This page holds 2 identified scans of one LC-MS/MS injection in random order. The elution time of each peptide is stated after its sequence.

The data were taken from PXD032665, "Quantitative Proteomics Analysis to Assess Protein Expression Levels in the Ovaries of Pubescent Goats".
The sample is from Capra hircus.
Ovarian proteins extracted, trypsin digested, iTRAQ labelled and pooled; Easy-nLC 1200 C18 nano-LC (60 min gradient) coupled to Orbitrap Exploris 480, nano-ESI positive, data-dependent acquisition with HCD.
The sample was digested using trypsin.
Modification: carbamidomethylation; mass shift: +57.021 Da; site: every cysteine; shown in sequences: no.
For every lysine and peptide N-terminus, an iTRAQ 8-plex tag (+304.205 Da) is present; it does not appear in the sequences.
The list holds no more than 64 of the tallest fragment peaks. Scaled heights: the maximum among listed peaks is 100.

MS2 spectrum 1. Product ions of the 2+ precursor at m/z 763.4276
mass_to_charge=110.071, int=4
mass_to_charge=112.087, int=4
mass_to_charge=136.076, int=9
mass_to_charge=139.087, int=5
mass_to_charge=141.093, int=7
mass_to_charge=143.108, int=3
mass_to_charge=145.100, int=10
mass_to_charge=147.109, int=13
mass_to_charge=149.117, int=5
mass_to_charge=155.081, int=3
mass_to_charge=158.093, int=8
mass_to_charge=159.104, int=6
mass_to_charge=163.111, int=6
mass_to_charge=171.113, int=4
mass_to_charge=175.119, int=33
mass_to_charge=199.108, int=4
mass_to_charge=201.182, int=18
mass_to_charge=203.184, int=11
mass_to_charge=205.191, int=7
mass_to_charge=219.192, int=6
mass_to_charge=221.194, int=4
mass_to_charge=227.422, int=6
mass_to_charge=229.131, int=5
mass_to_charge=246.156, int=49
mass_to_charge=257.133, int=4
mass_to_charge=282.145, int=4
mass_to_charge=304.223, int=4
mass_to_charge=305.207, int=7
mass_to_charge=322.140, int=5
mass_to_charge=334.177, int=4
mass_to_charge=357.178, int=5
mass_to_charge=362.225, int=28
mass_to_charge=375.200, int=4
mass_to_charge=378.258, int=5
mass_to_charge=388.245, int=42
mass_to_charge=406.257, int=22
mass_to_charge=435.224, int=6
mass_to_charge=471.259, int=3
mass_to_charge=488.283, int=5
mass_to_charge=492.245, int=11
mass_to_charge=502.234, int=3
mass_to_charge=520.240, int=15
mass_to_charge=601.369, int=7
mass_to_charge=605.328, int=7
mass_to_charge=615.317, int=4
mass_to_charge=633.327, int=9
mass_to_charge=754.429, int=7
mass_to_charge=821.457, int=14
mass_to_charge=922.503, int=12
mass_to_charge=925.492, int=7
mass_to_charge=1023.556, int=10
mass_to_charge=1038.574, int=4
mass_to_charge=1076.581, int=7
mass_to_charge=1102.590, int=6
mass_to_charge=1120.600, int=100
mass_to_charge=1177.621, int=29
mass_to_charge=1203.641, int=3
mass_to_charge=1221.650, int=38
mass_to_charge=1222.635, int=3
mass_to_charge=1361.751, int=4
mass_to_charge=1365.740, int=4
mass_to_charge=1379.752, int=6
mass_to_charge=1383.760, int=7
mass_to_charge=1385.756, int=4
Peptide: TPTTGYIIEAR
Posterior probability: 0.99
Fragment annotation:
112.087 imm. R-NH3
136.076 imm. Y
158.093 y1-NH3
171.113 internal PT-CO
175.119 y1
199.108 internal PT
229.131 y2-NH3
246.156 y2
322.140 internal TGY
334.177 internal GYI
357.178 internal PTTG
375.200 y3
406.257 b1
435.224 internal TGYI
471.259 y4-NH3
488.283 y4
520.240 internal PTTGY
601.369 y5
633.327 internal PTTGYI
754.429 precursor-H2O++
821.457 y7
922.503 y8
925.492 b6
1023.556 y9
1038.574 b7
1102.590 y10-H2O
1120.600 y10
RT: 36.9 min

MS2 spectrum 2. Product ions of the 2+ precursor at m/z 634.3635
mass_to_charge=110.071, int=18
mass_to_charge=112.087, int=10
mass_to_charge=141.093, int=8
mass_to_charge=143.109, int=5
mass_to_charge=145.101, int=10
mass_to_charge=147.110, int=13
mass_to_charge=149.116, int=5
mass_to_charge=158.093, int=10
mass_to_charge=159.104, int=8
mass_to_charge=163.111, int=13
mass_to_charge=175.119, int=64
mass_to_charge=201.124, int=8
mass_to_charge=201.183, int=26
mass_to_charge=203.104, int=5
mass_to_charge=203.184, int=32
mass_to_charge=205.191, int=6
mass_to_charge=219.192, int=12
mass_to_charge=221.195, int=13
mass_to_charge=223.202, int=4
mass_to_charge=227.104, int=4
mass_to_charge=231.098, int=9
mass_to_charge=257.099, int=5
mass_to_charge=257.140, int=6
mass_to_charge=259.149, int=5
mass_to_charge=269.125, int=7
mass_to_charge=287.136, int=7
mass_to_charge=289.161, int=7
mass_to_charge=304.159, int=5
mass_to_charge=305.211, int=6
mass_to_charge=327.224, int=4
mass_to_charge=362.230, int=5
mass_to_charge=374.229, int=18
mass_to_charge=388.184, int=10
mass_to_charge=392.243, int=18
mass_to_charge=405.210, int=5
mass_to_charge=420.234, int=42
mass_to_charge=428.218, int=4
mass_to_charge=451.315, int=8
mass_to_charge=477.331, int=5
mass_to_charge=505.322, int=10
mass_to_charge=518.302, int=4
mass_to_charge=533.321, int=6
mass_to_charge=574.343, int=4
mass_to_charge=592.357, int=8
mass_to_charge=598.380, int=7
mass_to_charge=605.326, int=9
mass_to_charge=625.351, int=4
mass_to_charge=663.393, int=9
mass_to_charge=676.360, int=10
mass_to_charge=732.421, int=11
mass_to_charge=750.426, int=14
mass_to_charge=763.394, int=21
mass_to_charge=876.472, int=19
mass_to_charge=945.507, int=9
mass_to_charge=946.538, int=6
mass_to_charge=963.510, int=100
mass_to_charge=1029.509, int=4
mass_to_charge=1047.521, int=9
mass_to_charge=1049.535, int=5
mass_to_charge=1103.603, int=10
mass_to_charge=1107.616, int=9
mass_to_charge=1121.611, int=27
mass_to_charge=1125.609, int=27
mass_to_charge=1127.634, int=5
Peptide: SLSASLTER
Posterior probability: 0.99
Fragment annotation:
112.087 imm. R-NH3
158.093 y1-NH3
175.119 y1
287.136 y2-NH3
304.159 y2
305.211 cleaved tag
388.184 y3-NH3
392.243 b1
405.210 y3
477.331 a2
505.322 b2
574.343 b3-H2O
592.357 b3
605.326 y5
625.351 precursor-H2O++
663.393 b4
676.360 y6
732.421 b5-H2O
750.426 b5
763.394 y7
876.472 y8
946.538 b7-H2O
RT: 32.4 min